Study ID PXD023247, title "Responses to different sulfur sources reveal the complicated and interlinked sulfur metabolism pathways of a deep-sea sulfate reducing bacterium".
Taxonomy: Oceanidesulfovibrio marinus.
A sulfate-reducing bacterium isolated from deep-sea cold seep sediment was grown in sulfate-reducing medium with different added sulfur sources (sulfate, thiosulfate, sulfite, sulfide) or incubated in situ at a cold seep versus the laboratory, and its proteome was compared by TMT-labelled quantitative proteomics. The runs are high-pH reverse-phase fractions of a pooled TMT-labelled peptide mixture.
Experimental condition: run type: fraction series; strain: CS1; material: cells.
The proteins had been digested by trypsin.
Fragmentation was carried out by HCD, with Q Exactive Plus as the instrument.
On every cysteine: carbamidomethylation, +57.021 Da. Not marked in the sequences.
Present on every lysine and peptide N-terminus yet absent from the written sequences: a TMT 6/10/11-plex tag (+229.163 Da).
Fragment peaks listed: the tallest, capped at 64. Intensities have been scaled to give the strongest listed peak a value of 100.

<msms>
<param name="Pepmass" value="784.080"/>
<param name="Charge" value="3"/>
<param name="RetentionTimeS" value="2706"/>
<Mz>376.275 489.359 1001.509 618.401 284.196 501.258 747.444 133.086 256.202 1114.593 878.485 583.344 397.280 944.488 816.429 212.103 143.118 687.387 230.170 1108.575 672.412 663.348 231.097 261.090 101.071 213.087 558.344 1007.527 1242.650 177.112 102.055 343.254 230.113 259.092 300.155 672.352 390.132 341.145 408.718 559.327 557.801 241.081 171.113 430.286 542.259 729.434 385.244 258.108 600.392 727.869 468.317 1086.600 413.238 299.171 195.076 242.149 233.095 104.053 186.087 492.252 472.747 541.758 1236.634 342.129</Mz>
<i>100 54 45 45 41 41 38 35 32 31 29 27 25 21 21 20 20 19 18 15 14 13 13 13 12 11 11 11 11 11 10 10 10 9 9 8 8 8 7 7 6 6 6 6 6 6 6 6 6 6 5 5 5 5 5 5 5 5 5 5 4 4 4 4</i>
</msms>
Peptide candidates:
* LSQEEQGLQTEMEELK 99%
Modifications: only the fixed ones | Formula: C94[13C]8H170N22[15N]2O36S | Theoretical neutral mass: 2349.2139 Da | Organism: Oceanidesulfovibrio marinus | Neutral mass: 2349.218 Da | Residues the ladder does not order: none
Peak labels: {"101.071": "immonium Q", "102.055": "immonium E", "104.053": "immonium M", "143.118": "int GL-CO", "171.113": "int GL", "186.087": "int QG", "212.103": "int QT-H2O", "213.087": "int TE-H2O", "230.113": "int QT", "230.170": "intact tag", "231.097": "int TE", "233.095": "int EM-CO", "241.081": "int EE-H2O", "242.149": "int LQ", "258.108": "int QE", "259.092": "int EE", "261.090": "int EM", "299.171": "int QGL", "343.254": "b1", "376.275": "y1", "390.132": "int EME", "430.286": "b2", "489.359": "y2", "558.344": "b3", "600.392": "y3-H2O", "618.401": "y3", "687.387": "b4", "729.434": "y4-H2O", "747.444": "y4", "816.429": "b5", "878.485": "y5", "944.488": "b6", "1001.509": "b7", "1007.527": "y6", "1086.600": "a8", "1108.575": "y7", "1114.593": "b8", "1236.634": "y8", "1242.650": "b9"}